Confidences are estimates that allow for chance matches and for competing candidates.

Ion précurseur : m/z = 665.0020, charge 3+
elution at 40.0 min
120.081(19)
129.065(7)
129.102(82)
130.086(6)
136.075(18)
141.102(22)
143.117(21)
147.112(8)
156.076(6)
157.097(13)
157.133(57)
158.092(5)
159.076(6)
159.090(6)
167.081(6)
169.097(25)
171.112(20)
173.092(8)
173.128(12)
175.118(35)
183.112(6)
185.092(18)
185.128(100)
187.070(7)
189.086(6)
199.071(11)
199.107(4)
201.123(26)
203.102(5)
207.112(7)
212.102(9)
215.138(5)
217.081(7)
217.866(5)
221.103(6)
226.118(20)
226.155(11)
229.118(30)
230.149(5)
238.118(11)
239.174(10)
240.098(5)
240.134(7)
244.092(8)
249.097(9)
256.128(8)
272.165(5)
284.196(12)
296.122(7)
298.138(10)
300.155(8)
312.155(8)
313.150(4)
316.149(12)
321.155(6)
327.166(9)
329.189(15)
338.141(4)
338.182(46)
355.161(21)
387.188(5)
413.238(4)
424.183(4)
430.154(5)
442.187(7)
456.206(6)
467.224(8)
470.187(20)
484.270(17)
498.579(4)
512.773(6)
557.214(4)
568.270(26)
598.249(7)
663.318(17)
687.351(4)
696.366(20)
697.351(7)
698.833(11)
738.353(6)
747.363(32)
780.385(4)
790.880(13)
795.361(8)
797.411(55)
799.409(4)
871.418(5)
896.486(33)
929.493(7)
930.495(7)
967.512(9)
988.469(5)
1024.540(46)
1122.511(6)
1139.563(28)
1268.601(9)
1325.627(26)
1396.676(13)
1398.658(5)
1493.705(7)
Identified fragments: 129.065 int AG, 136.075 imm Y, 141.102 int PA-CO, 143.117 int AV-CO, 157.097 int SP-CO, 157.133 a2, 158.092 y1-NH3, 159.076 int GE-CO, 167.081 int SP-H2O, 169.097 int PA, 171.112 int AV, 173.128 int VT-CO, 175.118 y1, 183.112 int VT-H2O, 185.092 int SP, 185.128 b2, 187.070 int GE, 189.086 int ES-CO, 199.071 int ES-H2O, 201.123 int VT, 217.081 int ES, 226.118 int PAG, 229.118 int VE, 230.149 int TK, 238.118 int SPA-H2O, 244.092 int DGA, 256.128 int SPA, 284.196 b3, 298.138 int VES-H2O, 300.155 int AVE, 313.150 int SPAG, 316.149 int VES, 321.155 y2-NH3, 338.182 y2, 355.161 int PAGE, 387.188 int AVES, 413.238 b4, 467.224 y3, 470.187 int PAGED, 512.773 y9++, 568.270 y4, 663.318 y12++, 696.366 y5, 698.833 y13++, 738.353 y14-H2O++, 747.363 y14++, 780.385 y6-NH3, 790.880 y15++, 797.411 y6, 896.486 y7, 967.512 y8, 1024.540 y9, 1139.563 y10, 1268.601 y11, 1325.627 y12, 1396.676 y13, 1493.705 y14
Peptide matches:
1) IAVESPAGEDGAVTKTEYR (99%)
Mods: none
Elemental formula: C85H137N23O32
Cleavages seen: 17 of 18
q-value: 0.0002
Order not fixed by the main ion series: I1-A2

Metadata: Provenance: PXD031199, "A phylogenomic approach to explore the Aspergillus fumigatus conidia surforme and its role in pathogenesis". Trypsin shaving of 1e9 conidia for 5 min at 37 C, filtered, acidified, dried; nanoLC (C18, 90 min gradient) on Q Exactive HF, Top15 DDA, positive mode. Experimental condition: material: conidial surface peptides (trypsin shaving); medium: potato dextrose agar. Protease for the digest: trypsin. Acquired on Q Exactive HF.